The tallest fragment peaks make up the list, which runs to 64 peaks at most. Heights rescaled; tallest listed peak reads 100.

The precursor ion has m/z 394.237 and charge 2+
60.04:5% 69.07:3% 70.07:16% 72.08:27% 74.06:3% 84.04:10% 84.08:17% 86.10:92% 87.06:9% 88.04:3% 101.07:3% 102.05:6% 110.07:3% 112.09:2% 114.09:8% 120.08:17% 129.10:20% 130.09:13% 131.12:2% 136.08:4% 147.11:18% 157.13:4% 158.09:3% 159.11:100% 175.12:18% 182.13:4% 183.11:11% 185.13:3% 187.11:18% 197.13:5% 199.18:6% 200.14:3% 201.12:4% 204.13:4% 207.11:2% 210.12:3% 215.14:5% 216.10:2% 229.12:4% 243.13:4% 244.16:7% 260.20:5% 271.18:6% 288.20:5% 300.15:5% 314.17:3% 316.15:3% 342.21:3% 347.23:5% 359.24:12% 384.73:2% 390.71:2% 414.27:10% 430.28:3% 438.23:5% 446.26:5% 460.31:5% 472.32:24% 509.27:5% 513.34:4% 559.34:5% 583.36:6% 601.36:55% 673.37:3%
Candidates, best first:
1. SVELAIR (0.99)
PTMs: none
Cleavages seen: 5 of 6
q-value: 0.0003
Source protein: Aminomethyltransferase (MEDL_8693, A0A8S3QDV7)
Position in protein: 238-244
Peak labels:
- 159.11: a(2)
- 86.10: L/I immonium
- 601.36: y(5)
- 72.08: V immonium
- 472.32: y(4)
- 175.12: y(1)
- 187.11: b(2)
- 359.24: y(3)
- 84.04: E-H2O immonium
- 271.18: y(2)-NH3
- 102.05: E immonium
- 583.36: y(5)-H2O
- 215.14: internal EL-CO
- 60.04: a(1)
- 288.20: y(2)
- 201.12: internal VE-CO
- 229.12: internal VE
- 157.13: internal LA-CO
- 243.13: internal EL
- 316.15: b(3)
- 314.17: internal ELA
- 185.13: internal LA
- 342.21: y(3)-NH3
- 158.09: y(1)-NH3
- 112.09: R-NH3 immonium

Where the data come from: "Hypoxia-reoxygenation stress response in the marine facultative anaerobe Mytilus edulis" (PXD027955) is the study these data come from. Material from Mytilus edulis was analysed. Conditions of this sample: material: digestive gland mitochondria; extract: phosphoprotein enrichment; treatment: hypoxia-reoxygenation (10 min anoxia, 15 min reoxygenation). enzyme=trypsin. Recorded on Q Exactive.